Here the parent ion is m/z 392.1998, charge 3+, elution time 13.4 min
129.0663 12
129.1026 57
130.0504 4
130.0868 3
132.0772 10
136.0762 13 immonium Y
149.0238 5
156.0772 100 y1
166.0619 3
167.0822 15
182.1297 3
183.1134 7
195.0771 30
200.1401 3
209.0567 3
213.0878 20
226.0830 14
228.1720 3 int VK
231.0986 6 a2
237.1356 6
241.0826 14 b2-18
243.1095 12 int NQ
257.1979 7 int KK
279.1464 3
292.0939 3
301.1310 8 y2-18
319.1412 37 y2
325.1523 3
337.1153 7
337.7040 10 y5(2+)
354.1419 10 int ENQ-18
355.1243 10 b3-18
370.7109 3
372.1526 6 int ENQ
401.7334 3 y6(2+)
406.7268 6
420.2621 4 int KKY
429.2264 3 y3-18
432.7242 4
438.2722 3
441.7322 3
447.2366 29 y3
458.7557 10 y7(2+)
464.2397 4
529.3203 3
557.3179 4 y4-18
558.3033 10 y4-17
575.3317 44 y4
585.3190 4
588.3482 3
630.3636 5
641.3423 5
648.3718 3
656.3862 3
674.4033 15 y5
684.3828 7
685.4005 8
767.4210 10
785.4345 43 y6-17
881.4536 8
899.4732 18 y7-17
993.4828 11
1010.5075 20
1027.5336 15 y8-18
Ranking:
#1 EENQVKKYH | confident
Mods: none; Elemental formula: C51H79N15O17; Theoretical neutral mass: 1173.5778 Da; Precursor error: -0.2 ppm; Intensity explained: 57%; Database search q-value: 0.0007; Source protein: Structural maintenance of chromosomes protein 1A (SMC1A, Q14683); Protein positions: 368-376; Neutral mass: 1173.578 Da; Stretches of unproven order: none

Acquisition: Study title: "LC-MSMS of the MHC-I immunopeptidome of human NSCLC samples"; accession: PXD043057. Source organism: Homo sapiens. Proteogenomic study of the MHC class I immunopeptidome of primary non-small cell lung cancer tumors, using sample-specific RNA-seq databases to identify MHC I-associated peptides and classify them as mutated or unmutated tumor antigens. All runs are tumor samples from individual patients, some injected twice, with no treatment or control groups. Experimental condition: material: lung tumor tissue; clinical group: non-small cell lung carcinoma; extract: MHC class I immunoprecipitation (W6/32), eluted peptides. Protease digestion: not performed. Acquisition was done on orbitrap.